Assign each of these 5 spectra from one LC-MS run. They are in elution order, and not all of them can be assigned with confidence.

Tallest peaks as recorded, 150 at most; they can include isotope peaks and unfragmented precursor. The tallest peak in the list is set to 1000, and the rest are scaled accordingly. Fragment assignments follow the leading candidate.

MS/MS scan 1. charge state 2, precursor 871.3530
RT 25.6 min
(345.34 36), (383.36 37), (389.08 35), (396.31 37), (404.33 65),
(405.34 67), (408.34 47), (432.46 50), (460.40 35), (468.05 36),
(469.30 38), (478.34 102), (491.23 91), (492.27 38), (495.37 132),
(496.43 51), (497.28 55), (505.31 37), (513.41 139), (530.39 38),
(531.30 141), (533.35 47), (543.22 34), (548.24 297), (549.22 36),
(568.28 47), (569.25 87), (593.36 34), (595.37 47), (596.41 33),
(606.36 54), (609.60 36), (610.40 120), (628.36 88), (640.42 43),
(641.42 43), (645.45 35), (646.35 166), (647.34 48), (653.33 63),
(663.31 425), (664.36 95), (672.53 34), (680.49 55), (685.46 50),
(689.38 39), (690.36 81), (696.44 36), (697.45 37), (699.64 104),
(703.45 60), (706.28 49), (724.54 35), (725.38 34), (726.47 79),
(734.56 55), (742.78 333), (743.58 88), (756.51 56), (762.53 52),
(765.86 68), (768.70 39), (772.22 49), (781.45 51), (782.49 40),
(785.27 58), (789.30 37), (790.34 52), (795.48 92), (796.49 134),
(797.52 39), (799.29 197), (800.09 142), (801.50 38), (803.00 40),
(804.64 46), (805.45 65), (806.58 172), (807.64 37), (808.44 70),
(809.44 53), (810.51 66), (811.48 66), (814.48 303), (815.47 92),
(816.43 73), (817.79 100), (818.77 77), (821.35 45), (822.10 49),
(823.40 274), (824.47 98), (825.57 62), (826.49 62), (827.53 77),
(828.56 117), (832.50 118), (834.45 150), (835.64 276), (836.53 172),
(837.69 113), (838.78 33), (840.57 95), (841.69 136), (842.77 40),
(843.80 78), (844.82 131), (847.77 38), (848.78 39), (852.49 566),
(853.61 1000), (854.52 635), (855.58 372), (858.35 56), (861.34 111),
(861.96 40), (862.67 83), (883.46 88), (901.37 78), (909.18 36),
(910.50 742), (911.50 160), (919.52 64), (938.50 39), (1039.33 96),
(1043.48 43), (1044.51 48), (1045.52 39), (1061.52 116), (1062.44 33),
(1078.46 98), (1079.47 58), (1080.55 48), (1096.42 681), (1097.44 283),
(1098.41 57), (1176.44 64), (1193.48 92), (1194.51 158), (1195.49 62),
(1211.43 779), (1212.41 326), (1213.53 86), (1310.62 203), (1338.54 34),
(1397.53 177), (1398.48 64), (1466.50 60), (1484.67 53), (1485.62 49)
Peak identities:
491.23 y(4)
548.24 y(5) +G
663.31 y(6) +N[Deamidated]
823.40 y(7) +C[Carbamidomethyl]
910.50 y(8) +S
1039.33 y(9) +E
1096.42 y(10) +G
1211.43 y(11) +D
1310.62 y(12) +V
1397.53 y(13) +S
1484.67 y(14) +S
742.78 y(14)²⁺
799.29 y(15)²⁺ +I
531.30 b(6)
646.35 b(7) +D
703.45 b(8) +G
832.50 b(9) +E
919.52 b(10) +S
1194.51 b(12) +C[Carbamidomethyl]N[Deamidated]
1338.54 b(14) +GS
1078.46 y(10)-H2O
1193.48 y(11)-H2O
513.41 b(6)-H2O
628.36 b(7)-H2O
814.48 b(9)-H2O
901.37 b(10)-H2O
1061.52 b(11)-H2O
1176.44 b(12)-H2O
862.67 prec-H2O²⁺
492.27 y(4) iso1
549.22 y(5) iso1
647.34 b(7) iso1
664.36 y(6) iso1
815.47 b(9)-H2O iso1
824.47 y(7) iso1
911.50 y(8) iso1
1062.44 b(11)-H2O iso1
1097.44 y(10) iso1
1195.49 b(12) iso1
1212.41 y(11) iso1
1398.48 y(13) iso1
1485.62 y(14) iso1
Best candidate: GSISSVDGESC[Carbamidomethyl]N[Deamidated]GSNDR (high)

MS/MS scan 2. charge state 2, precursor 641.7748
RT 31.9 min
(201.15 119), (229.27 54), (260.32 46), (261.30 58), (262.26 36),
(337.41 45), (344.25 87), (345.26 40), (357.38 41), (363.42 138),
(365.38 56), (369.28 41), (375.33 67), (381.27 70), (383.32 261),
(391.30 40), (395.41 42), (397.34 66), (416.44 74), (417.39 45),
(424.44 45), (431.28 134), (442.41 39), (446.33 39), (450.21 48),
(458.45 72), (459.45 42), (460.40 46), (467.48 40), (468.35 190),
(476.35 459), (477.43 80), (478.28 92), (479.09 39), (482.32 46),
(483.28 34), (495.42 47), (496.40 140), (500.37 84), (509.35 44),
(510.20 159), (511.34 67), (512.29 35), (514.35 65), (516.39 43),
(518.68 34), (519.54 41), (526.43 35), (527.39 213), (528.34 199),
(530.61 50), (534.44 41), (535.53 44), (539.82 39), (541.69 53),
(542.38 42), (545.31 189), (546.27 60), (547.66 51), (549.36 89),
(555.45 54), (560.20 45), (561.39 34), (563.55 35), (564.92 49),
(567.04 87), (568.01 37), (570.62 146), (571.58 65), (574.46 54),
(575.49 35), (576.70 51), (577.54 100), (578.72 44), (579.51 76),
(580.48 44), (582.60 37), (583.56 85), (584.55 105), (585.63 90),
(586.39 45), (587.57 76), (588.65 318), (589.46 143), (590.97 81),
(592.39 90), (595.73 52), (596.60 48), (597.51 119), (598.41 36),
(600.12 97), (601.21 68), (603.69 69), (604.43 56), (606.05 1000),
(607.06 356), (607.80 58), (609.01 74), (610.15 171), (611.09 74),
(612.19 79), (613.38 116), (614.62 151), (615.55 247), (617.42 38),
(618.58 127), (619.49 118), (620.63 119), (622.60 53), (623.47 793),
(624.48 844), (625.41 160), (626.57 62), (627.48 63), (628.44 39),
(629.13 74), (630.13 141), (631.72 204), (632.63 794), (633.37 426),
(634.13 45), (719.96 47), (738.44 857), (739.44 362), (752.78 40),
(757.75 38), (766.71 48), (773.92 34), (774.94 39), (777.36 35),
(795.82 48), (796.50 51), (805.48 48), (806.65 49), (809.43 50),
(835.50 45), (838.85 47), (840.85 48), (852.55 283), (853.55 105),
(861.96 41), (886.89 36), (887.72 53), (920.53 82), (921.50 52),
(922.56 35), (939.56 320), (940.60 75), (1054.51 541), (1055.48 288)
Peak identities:
262.26 y(2) +DK
363.42 y(3) +T
478.28 y(4) +D
738.44 y(6) +PY
852.55 y(7) +N
939.56 y(8) +S
1054.51 y(9) +D
584.55 y(10)²⁺ +I
229.27 b(2) +N[Deamidated]I
344.25 b(3) +D
431.28 b(4) +S
545.31 b(5) +N
805.48 b(7) +PY
920.53 b(8) +D
527.39 b(5)-H2O
201.15 a(2)
632.63 prec-H2O²⁺
479.09 y(4) iso1
546.27 b(5) iso1
739.44 y(6) iso1
853.55 y(7) iso1
940.60 y(8) iso1
1055.48 y(9) iso1
Best candidate: N[Deamidated]IDSNPYDTDK (fairly high)

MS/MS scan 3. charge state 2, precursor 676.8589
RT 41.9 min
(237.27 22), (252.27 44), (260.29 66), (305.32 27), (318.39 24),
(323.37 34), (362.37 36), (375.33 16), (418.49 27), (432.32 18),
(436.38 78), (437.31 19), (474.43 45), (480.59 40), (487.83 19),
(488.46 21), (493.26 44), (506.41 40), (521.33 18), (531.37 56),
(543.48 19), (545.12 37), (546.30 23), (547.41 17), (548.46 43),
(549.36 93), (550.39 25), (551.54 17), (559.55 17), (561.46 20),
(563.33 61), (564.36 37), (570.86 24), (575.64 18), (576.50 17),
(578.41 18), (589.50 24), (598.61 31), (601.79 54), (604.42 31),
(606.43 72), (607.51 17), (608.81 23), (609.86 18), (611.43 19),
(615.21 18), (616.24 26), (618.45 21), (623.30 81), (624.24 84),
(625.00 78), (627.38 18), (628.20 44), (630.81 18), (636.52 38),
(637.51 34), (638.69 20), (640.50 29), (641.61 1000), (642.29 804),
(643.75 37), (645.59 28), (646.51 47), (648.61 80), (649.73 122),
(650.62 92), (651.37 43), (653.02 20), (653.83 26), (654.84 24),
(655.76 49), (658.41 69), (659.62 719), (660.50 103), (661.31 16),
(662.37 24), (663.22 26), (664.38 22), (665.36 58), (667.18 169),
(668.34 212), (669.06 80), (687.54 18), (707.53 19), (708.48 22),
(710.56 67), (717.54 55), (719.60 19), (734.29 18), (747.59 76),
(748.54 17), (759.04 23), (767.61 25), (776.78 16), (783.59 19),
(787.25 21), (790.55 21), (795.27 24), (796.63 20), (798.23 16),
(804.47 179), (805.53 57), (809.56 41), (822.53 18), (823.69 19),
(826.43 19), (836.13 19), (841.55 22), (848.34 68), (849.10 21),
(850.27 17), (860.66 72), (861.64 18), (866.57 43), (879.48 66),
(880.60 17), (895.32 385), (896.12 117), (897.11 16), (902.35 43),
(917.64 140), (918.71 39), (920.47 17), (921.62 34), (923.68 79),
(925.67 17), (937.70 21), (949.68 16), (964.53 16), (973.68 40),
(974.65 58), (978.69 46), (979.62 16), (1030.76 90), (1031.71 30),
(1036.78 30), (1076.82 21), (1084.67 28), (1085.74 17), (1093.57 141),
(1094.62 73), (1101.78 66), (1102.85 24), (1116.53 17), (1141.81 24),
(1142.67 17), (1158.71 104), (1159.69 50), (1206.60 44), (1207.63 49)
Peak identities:
260.29 y(2) +IK
474.43 y(4) +VD
646.51 y(5) +D[Carbamidomethyl]
717.54 y(6) +A
804.47 y(7) +S
917.64 y(8) +L
1030.76 y(9) +L
1158.71 y(10) +Q
436.38 b(4)
549.36 b(5) +L
879.48 b(8) +SAD[Carbamidomethyl]
1093.57 b(10) +VD
1206.60 b(11) +I
531.37 b(5)-H2O
618.45 b(6)-H2O
437.31 b(4) iso1
550.39 b(5) iso1
805.53 y(7) iso1
880.60 b(8) iso1
918.71 y(8) iso1
1031.71 y(9) iso1
1094.62 b(10) iso1
1159.69 y(10) iso1
Best candidate: GHQLLSAD[Carbamidomethyl]VDIK (medium)

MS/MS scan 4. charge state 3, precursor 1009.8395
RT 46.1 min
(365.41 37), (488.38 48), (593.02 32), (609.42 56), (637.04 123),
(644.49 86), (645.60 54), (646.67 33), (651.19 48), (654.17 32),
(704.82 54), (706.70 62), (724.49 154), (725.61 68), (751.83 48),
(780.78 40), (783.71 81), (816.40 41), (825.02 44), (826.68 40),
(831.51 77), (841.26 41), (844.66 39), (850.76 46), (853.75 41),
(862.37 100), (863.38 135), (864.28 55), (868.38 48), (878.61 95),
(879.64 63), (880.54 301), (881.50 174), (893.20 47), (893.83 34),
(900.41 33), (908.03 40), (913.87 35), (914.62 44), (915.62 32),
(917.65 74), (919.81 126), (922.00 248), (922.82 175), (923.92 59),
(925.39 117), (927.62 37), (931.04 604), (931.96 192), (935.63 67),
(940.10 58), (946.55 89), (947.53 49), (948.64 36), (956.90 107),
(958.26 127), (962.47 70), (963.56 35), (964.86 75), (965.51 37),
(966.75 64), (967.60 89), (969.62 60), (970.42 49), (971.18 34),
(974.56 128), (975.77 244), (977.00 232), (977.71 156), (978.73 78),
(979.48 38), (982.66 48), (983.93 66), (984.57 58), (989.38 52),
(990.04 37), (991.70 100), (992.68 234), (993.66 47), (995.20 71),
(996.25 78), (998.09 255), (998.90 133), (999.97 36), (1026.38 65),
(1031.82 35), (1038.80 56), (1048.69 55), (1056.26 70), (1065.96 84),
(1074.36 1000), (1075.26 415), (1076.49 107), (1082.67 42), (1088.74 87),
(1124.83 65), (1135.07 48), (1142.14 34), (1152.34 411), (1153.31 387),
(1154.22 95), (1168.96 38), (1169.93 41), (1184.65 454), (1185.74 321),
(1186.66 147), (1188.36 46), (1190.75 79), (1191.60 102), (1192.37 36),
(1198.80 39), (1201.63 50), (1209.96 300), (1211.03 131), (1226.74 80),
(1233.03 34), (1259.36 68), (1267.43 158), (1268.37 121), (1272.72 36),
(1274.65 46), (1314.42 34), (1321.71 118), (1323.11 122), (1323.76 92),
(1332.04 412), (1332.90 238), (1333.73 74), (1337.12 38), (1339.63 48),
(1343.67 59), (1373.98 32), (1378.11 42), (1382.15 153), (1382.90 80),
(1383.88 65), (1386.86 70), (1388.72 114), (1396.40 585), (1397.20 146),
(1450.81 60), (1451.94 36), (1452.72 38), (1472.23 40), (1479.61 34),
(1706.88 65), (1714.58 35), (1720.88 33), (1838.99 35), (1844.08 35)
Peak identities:
816.40 y(7)
917.65 y(8) +T
1184.65 y(11) +PAV
1321.71 y(12) +H
1450.81 y(13) +E
919.81 y(16)²⁺ +C[Carbamidomethyl]QV
1074.36 y(19)²⁺ +PVI
1152.34 y(21)²⁺ +GV
1209.96 y(22)²⁺ +D
1267.43 y(23)²⁺ +D
1332.04 y(24)²⁺ +E
931.04 y(25)³⁺ +K
365.41 b(3) +VHK
609.42 b(5) +ED
724.49 b(6) +D
880.54 b(8) +GV
977.71 b(9) +P
922.00 b(16)²⁺
1191.60 b(22)²⁺
862.37 b(8)-H2O
863.38 b(8)-NH3
725.61 b(6) iso1
864.28 b(8)-NH3 iso1
881.50 b(8) iso1
978.73 b(9) iso1
1185.74 y(11) iso1
1451.94 y(13) iso1
Best candidate: VHKEDDGVPVIC[Carbamidomethyl]QVEHPAVTGNLQTQR isolated at M+1 (low) / VHKEDDGVPVIC[Carbamidomethyl]Q[Deamidated]VEHPAVTGNLQTQR (low)

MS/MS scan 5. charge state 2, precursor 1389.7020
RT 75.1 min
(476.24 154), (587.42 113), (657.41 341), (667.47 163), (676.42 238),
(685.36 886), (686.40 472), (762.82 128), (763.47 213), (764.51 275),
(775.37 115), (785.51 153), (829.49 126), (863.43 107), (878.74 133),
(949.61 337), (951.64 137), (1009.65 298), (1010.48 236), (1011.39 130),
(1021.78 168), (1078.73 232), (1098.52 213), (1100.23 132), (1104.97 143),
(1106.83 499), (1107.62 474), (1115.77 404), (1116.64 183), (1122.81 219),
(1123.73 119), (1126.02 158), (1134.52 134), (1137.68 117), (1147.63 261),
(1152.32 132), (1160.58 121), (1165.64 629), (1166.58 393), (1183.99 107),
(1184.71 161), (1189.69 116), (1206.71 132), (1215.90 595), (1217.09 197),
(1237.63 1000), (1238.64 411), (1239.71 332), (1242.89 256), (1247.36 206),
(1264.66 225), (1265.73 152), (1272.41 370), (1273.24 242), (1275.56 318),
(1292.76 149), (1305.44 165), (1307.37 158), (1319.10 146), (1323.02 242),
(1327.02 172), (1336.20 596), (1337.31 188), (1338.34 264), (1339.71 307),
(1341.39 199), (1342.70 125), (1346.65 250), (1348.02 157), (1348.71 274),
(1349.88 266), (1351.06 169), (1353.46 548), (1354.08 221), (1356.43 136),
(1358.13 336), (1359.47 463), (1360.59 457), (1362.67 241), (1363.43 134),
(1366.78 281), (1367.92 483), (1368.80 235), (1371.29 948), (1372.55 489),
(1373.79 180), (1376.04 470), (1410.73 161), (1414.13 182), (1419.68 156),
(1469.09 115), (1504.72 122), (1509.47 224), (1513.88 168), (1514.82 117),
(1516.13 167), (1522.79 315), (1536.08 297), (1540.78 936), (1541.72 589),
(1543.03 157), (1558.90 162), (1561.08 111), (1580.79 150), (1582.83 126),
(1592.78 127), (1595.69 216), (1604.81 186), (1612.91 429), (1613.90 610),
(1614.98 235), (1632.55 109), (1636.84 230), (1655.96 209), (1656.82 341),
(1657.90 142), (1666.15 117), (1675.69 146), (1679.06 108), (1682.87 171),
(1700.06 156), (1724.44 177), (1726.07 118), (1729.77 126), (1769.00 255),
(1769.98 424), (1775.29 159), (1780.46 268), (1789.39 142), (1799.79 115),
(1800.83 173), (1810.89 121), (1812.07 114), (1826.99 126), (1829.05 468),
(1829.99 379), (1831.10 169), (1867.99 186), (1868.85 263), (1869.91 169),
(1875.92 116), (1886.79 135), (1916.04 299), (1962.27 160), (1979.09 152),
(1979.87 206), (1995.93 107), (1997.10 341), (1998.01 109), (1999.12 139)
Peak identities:
476.24 y(4)
676.42 y(6) +AE
763.47 y(7) +S
949.61 y(9) +SV
1165.64 y(11) +SE
1264.66 y(12) +V
1540.78 y(14) +EF
1655.96 y(15) +D
1769.00 y(16) +L
1867.99 y(17) +V
1995.93 y(18) +Q
1115.77 y(20)²⁺ +HP
1215.90 y(22)²⁺ +SL
1272.41 y(23)²⁺ +L
685.36 b(6)
1009.65 b(9) +PQV
1122.81 b(10) +L
1237.63 b(11) +D
1366.78 b(12) +E
1513.88 b(13) +F
1612.91 b(14) +V
1829.05 b(16) +SE
1916.04 b(17) +S
1147.63 y(11)-H2O
667.47 b(6)-H2O
764.51 b(7)-H2O
1348.71 b(12)-H2O
1682.87 b(15)-NH3
1997.10 b(18)-H2O
657.41 a(6)
686.40 b(6) iso1
1010.48 b(9) iso1
1123.73 b(10) iso1
1166.58 y(11) iso1
1238.64 b(11) iso1
1265.73 y(12) iso1
1349.88 b(12)-H2O iso1
1514.82 b(13) iso1
1541.72 y(14) iso1
1829.99 b(16) iso1
1868.85 y(17) iso1
Best candidate: AYLSLHPQVLDEFVSESVSAETVEK isolated at M+1 (high)

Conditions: Biological source: Mus musculus. The sample: run type: fraction series; material: brain; extract: whole proteome, in-gel tryptic digest; fraction: 6. The digesting enzyme was trypsin. Instrument = LTQ Orbitrap; fragmentation = CID. The fragment scans are low resolution (about ±0.5 m/z).